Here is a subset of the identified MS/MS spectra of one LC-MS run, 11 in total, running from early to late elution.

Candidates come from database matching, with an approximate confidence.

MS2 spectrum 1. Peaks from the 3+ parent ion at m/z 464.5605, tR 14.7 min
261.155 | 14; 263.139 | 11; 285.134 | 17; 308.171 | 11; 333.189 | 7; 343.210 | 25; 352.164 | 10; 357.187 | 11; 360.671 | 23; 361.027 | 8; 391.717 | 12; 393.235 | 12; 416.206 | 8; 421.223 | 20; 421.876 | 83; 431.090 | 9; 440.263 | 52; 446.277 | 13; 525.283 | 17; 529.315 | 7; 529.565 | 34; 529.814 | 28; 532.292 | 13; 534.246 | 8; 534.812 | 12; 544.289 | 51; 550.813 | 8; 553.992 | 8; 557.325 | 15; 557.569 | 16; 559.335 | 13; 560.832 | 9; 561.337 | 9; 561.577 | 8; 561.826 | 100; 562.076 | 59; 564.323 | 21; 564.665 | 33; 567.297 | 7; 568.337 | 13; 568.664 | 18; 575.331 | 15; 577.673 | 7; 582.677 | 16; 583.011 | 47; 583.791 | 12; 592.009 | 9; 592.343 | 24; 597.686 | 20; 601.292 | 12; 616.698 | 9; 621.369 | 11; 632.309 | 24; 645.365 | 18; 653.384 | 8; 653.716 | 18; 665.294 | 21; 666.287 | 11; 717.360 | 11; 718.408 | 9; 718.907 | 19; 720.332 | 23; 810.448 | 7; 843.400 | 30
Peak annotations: {"261.155": "y2", "544.289": "y4", "843.400": "y7", "534.246": "y9++", "583.791": "y10++", "632.309": "y11++", "421.876": "y11+++"}
ID: GAPVSHPSDPWNK
Posterior probability: 0.90

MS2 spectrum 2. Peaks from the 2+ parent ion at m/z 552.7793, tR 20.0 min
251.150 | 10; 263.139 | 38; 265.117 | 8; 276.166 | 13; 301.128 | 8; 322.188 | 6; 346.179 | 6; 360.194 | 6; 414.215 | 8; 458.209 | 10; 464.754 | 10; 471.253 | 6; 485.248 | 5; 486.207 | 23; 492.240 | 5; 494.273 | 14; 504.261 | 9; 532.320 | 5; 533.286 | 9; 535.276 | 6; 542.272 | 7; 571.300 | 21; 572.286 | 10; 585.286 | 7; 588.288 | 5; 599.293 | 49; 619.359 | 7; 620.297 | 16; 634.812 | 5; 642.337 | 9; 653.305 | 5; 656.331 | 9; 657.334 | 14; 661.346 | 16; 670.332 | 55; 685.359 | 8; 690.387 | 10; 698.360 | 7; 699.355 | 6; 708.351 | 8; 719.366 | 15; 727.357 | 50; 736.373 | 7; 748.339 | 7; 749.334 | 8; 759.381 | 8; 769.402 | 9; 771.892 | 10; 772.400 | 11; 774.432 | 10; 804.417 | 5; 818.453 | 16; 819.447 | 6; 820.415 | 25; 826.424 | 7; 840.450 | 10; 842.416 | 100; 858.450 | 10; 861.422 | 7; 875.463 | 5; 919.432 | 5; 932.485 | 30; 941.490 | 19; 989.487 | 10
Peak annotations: {"759.381": "y6", "858.450": "y7", "346.179": "b3", "840.450": "y7-H2O"}
ID: M[+15.9949]VVIEMNPR
Posterior probability: 0.90

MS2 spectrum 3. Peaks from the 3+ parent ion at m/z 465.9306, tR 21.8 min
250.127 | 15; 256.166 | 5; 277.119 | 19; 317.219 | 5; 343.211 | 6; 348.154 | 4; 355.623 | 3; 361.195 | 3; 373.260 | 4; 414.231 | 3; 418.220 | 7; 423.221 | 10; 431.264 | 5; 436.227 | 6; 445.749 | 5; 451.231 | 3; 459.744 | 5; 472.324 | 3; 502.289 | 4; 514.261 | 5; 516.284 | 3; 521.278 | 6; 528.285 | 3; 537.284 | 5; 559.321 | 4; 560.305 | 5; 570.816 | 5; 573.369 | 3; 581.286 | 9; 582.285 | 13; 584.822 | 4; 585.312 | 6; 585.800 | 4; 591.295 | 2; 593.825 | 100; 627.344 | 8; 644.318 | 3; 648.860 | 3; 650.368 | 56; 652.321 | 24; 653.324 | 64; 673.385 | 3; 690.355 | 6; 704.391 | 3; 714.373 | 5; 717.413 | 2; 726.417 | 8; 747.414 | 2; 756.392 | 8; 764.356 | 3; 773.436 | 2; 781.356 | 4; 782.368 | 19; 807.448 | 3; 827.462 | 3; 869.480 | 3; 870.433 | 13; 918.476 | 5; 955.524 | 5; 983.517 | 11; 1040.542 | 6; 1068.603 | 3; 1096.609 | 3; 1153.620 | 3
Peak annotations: {"644.318": "y6", "436.227": "y9++", "521.278": "y11++", "570.816": "y12++", "648.860": "y14++", "256.166": "b3", "807.448": "y9-CH4SO"}
ID: VGVVGLGGLGHM[+15.9949]GVK
Posterior probability: 0.90
Probable second peptide in the scan: FEAYGWR (2+), giving b2 277.119, b3 348.154, y3 418.220, y4 581.286, y5 652.321

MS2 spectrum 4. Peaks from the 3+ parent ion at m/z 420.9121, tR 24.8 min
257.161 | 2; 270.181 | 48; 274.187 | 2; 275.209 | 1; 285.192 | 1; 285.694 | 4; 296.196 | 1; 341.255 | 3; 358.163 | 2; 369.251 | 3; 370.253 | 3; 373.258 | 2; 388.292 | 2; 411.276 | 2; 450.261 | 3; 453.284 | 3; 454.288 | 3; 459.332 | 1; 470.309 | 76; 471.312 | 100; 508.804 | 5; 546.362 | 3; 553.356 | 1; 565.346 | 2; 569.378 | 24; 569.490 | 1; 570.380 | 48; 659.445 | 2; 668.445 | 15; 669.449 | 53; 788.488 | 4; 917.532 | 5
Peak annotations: {"275.209": "y2", "388.292": "y3", "459.332": "y4", "546.362": "y5", "659.445": "y6", "788.488": "y7", "917.532": "y8", "508.804": "y9++", "565.346": "y10++", "450.261": "y8-H2O++"}
ID: MLVEELSALKK
Posterior probability: 0.90
Probable second peptide in the scan: GLVVPVVR (2+), giving b3 270.181, y2 274.187, b4 369.251, y3 373.258, y4 470.309, y5 569.378, y6 668.445

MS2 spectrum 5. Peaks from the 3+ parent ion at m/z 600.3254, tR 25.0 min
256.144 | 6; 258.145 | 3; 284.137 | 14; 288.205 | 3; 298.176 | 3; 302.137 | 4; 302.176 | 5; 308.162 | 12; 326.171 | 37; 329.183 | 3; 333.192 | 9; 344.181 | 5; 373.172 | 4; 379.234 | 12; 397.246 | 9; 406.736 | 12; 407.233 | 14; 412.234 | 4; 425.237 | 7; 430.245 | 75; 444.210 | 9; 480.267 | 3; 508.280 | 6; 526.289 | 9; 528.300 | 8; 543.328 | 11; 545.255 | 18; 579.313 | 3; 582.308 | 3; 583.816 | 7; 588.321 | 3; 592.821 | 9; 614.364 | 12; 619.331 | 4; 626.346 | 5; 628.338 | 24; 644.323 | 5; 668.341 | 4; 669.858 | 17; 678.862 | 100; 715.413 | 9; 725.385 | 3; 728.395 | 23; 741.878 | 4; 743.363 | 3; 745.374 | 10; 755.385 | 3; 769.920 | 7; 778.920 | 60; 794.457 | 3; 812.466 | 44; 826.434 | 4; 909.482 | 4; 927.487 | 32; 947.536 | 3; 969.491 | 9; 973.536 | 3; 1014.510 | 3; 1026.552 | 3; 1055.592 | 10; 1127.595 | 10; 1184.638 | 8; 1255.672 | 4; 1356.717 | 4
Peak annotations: {"333.192": "y2", "430.245": "y3", "543.328": "y4", "614.364": "y5", "715.413": "y6", "812.466": "y7", "406.736": "y7++", "927.487": "y8", "1055.592": "y9", "528.300": "y9++", "1184.638": "y10", "592.821": "y10++", "1255.672": "y11", "628.338": "y11++", "1356.717": "y12", "678.862": "y12++", "728.395": "y13++", "778.920": "y14++", "344.181": "b3", "412.234": "y3-H2O", "794.457": "y7-H2O", "909.482": "y8-H2O", "583.816": "y10-H2O++", "619.331": "y11-H2O++", "669.858": "y12-H2O++", "769.920": "y14-H2O++", "326.171": "b3-H2O", "425.237": "b4-H2O", "526.289": "b5-H2O", "969.491": "b9-H2O", "725.385": "b14-NH3++", "258.145": "internal EK", "302.137": "internal TAE", "329.183": "internal AEK", "373.172": "internal EKD", "444.210": "internal AEKD"}
ID: EITVTAEKDPTALPWK
Posterior probability: 0.99

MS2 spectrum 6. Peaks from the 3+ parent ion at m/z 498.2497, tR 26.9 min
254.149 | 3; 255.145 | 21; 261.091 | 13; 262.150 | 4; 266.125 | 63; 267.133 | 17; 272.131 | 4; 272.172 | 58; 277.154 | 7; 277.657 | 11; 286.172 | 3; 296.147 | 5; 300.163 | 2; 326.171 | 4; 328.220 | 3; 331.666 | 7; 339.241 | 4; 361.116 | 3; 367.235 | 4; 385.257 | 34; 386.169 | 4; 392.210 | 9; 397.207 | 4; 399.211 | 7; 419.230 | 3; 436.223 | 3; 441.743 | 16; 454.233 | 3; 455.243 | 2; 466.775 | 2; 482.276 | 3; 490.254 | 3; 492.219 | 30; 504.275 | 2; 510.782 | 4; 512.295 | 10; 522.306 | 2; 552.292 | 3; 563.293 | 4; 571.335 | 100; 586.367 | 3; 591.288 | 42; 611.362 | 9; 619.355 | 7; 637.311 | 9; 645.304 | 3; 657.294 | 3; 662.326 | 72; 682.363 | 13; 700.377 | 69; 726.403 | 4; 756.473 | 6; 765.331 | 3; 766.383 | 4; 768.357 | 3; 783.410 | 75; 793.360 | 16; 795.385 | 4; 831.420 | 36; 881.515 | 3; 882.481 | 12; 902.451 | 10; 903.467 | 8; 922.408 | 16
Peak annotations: {"272.172": "y2", "385.257": "y3", "571.335": "y4", "286.172": "y4++", "700.377": "y5", "831.420": "y6", "902.451": "y7", "266.125": "b2", "492.219": "b4", "591.288": "b5", "296.147": "b5++", "662.326": "b6", "331.666": "b6++", "793.360": "b7", "922.408": "b8", "255.145": "y2-NH3", "277.657": "y4-NH3++", "682.363": "y5-H2O", "645.304": "b6-NH3", "563.293": "a5", "261.091": "internal ME", "326.171": "internal PEV", "397.207": "internal PEVA", "454.233": "internal QPEV", "657.294": "internal PEVAME"}
ID: HQPEVAMEWLPR
Posterior probability: 0.99

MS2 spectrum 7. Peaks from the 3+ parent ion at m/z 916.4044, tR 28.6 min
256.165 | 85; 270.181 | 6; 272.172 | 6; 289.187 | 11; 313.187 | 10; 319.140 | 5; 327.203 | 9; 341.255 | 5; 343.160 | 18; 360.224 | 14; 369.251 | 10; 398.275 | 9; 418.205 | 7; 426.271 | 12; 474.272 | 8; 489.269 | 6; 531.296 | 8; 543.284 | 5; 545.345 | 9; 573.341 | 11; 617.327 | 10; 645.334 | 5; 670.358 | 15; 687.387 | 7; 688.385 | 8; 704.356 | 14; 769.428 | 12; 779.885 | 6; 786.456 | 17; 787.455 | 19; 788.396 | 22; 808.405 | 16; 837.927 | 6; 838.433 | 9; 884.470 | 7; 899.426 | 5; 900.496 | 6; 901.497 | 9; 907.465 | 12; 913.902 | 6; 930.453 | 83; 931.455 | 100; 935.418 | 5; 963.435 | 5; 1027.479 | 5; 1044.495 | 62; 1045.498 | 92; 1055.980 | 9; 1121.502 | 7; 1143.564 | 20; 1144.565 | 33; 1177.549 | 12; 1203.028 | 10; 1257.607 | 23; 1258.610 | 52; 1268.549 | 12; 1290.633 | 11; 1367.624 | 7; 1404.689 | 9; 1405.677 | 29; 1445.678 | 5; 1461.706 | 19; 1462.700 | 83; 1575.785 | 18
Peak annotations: {"808.405": "y7", "1268.549": "y11", "1367.624": "y12", "913.902": "y16++", "963.435": "y17++", "1055.980": "y19++", "1121.502": "y20++", "1203.028": "y21++", "343.160": "b3"}
ID: DNIYMNAVDTGWVTDEDPAQHAER
Posterior probability: 0.90
Probable second peptide in the scan: GVVLGFNVNPESGAEAAAK (2+), giving b3 256.165, y3 289.187, y4 360.224, b4 369.251, b5 426.271, y5 489.269, b6 573.341, y7 617.327, b7 687.387, y8 704.356, b8 786.456, b9 900.496, y10 930.453, y11 1044.495, y12 1143.564, y13 1257.607, y15 1461.706

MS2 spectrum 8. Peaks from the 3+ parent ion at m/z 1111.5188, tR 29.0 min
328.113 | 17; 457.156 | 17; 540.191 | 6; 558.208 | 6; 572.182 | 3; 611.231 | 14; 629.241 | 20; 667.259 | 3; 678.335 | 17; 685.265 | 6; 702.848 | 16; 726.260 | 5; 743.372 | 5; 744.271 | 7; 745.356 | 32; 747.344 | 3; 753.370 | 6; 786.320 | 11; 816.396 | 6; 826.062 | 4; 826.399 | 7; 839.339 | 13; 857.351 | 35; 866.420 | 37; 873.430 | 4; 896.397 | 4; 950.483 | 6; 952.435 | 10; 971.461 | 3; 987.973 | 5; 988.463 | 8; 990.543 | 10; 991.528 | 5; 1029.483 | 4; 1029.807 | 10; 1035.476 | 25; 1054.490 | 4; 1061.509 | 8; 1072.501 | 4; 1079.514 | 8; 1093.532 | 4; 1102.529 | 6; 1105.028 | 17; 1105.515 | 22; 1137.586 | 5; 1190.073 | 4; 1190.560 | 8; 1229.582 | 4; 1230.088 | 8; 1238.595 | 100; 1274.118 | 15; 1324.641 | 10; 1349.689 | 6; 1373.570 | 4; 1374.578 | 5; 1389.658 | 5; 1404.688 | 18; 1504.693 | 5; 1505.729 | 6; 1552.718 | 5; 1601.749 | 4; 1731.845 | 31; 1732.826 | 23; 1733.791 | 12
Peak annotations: {"678.335": "y5", "950.483": "y8", "1079.514": "y9", "1404.688": "y12", "702.848": "y12++", "1505.729": "y13", "753.370": "y13++", "1731.845": "y15", "866.420": "y15++", "952.435": "y17++", "987.973": "y18++", "1061.509": "y19++", "1105.028": "y20++", "1190.073": "y22++", "1238.595": "y23++", "1274.118": "y24++", "1324.641": "y25++", "1552.718": "y29++", "1035.476": "y29+++", "685.265": "b6", "786.320": "b7", "857.351": "b8", "1229.582": "y23-H2O++", "1230.088": "y23-NH3++", "667.259": "b6-H2O", "839.339": "b8-H2O", "1105.515": "parent-H2O+++", "328.113": "internal DPD", "457.156": "internal PDDE", "558.208": "internal PDDET", "629.241": "internal PDDETA"}
ID: LDPDDETAPGLSFAGDPETPEVEGSKPWYGR
Posterior probability: 0.90

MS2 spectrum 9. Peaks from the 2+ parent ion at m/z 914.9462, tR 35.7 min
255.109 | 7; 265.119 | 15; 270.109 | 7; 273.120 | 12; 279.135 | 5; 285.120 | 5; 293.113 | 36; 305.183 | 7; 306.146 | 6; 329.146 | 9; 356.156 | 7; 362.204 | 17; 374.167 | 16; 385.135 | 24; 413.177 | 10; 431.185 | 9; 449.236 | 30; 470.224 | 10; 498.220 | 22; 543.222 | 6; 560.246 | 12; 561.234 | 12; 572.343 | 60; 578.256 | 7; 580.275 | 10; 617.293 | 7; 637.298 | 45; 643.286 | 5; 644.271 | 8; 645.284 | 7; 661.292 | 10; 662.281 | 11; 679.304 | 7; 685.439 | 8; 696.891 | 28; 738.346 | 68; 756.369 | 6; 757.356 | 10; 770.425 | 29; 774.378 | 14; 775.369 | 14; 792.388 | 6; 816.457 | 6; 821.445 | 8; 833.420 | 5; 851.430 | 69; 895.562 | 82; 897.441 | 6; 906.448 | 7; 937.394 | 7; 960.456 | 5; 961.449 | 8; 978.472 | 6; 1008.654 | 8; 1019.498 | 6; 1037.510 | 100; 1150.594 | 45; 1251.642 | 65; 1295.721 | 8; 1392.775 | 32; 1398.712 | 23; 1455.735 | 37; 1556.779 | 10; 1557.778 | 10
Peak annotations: {"305.183": "y3", "362.204": "y4", "449.236": "y5", "580.275": "y6", "637.298": "y7", "738.346": "y8", "851.430": "y9", "1037.510": "y10", "1150.594": "y11", "1251.642": "y12", "1398.712": "y13", "1455.735": "y14", "1556.779": "y15", "273.120": "b3", "374.167": "b4", "431.185": "b5", "578.256": "b6", "679.304": "b7", "792.388": "b8", "978.472": "b9", "833.420": "y9-H2O", "1019.498": "y10-H2O", "255.109": "b3-H2O", "356.156": "b4-H2O", "413.177": "b5-H2O", "560.246": "b6-H2O", "561.234": "b6-NH3", "661.292": "b7-H2O", "662.281": "b7-NH3", "774.378": "b8-H2O", "775.369": "b8-NH3", "960.456": "b9-H2O", "961.449": "b9-NH3", "306.146": "internal TGF", "1557.778": "y15 iso1"}
ID: ASNTGFTLWLTGMSGTGK
Posterior probability: 0.99

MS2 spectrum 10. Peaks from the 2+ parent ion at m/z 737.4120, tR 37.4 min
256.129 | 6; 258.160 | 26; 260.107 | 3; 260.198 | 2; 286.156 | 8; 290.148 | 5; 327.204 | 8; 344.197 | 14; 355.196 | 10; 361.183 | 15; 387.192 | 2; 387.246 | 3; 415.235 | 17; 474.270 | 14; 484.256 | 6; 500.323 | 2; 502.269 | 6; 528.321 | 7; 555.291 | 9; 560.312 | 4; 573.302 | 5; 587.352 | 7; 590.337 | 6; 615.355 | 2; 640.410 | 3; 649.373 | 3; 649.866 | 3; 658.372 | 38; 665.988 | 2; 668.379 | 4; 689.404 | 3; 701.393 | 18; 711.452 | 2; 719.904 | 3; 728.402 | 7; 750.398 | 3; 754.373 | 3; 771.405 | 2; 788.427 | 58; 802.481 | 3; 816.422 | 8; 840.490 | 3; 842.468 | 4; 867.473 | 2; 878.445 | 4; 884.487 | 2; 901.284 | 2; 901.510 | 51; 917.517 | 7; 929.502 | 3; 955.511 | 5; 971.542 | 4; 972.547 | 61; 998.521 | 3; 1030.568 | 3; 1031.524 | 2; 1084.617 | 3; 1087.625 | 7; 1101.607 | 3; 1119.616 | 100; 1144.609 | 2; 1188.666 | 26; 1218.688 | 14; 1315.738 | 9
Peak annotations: {"290.148": "y2", "361.183": "y3", "474.270": "y4", "587.352": "y5", "701.393": "y6", "788.427": "y7", "901.510": "y8", "972.547": "y9", "1119.616": "y10", "560.312": "y10++", "1218.688": "y11", "1315.738": "y12", "658.372": "y12++", "256.129": "b3", "355.196": "b4", "502.269": "b5", "573.302": "b6", "771.405": "y7-NH3", "884.487": "y8-NH3", "1101.607": "y10-H2O", "649.373": "y12-H2O++", "649.866": "y12-NH3++", "484.256": "b5-H2O", "555.291": "b6-H2O", "668.379": "b7-H2O", "327.204": "a4", "728.402": "parent-H2O++", "344.197": "internal PVF", "415.235": "internal PVFA", "528.321": "internal PVFAL", "615.355": "internal PVFALS"}
ID: GTPVFALSNLLADR
Posterior probability: 0.90

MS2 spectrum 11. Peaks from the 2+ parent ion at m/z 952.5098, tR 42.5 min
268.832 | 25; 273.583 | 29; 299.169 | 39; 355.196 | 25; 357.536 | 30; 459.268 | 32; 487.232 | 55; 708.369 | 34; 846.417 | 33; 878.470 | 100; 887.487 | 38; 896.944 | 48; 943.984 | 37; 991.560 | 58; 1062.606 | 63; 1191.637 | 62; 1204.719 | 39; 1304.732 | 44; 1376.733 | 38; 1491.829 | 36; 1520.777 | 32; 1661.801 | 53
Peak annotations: {"708.369": "y6", "878.470": "y8", "991.560": "y9", "1062.606": "y10", "1191.637": "y11", "1304.732": "y12", "943.984": "parent-NH3++"}
ID: TLNAEALEALGLAYLDAR
Posterior probability: 0.90

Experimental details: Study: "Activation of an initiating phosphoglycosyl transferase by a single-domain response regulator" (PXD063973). The sample analysed here came from Myxococcus xanthus DK 1622. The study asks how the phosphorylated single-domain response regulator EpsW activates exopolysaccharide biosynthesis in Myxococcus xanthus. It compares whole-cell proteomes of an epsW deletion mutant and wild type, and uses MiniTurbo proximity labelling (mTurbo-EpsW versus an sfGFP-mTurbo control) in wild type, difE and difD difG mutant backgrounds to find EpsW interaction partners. Experimental condition: strain: DK1622 background; material: cells. Protein cleavage by trypsin. Peptides were fragmented with HCD and the spectra were recorded on Orbitrap Exploris 480.